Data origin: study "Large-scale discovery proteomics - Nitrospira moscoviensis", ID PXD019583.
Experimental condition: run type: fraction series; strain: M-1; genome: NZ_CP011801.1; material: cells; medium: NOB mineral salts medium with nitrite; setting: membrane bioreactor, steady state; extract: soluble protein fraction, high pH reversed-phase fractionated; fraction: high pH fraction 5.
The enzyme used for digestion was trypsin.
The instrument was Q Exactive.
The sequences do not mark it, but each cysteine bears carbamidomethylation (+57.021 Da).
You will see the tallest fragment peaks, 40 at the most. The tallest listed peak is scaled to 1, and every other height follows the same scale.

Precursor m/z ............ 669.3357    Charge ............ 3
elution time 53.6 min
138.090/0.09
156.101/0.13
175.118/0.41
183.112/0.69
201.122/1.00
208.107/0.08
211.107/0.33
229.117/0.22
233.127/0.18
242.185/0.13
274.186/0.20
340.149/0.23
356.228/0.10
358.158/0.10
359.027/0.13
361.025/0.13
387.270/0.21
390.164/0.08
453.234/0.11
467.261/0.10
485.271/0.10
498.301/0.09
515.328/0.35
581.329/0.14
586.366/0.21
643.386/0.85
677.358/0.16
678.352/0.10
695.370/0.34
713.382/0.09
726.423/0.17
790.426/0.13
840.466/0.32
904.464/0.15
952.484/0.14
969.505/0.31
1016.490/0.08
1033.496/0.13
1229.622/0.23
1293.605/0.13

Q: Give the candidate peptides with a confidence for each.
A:
- EVELKNPYENM[Oxidation]GAQLVR	0.99

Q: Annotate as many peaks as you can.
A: y1 at 175.12, y2 at 274.19, y3 at 387.27, y4 at 515.33, y5 at 586.37, y6 at 643.39, y7 at 790.43, y8 at 904.46, y9 at 1033.50, b2 at 229.12, b3 at 358.16, b6 at 713.38, y4-NH3 at 498.30, y7-CH4SO at 726.42, y8-CH4SO at 840.47, y9-CH4SO at 969.51, y9-NH3 at 1016.49, y11-CH4SO at 1229.62, b2-H2O at 211.11, b3-H2O at 340.15, b4-H2O at 453.23, b5-H2O at 581.33, b6-H2O at 695.37, a2 at 201.12, int(LK) at 242.19, int(LKN) at 356.23, int(PYE) at 390.16, int(ELKN) at 485.27

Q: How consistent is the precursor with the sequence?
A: The calculated value is m/z 669.3386, and the resulting error is -4.3 ppm.

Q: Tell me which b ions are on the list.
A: b2, b3 and b6.

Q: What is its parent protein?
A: Chaperonin GroEL (groEL, A0A0K2G9S5), residues 58 to 74.